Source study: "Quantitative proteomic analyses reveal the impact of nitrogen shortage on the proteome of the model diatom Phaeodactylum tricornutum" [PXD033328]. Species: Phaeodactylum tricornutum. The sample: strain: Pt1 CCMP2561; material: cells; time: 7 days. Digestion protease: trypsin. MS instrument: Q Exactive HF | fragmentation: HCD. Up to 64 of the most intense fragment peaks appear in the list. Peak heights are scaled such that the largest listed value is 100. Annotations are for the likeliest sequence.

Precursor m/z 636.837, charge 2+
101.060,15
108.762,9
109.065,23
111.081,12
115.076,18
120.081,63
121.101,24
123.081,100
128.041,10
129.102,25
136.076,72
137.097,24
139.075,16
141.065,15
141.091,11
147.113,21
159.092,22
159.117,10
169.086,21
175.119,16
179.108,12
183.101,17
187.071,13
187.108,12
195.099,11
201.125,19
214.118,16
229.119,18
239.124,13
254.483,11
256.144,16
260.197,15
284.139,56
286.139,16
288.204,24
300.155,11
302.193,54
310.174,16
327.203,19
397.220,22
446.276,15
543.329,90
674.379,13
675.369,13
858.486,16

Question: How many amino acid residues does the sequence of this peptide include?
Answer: 11 residues.

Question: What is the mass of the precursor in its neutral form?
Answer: 1271.659 Da, found by subtracting 1.00728 from the m/z and multiplying the difference by 2.

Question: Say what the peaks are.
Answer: 147.113 y1, 260.197 y2, 446.276 y3, 543.329 y4, 858.486 y7, 187.071 b2, 286.139 b3, 129.102 y1-H2O, 300.155 int VEA, 397.220 int PWL, 159.092 imm(W)

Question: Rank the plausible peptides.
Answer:
- ADVEALMPWLK (0.99)

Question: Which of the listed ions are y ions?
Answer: y1, y2, y3, y4 and y7.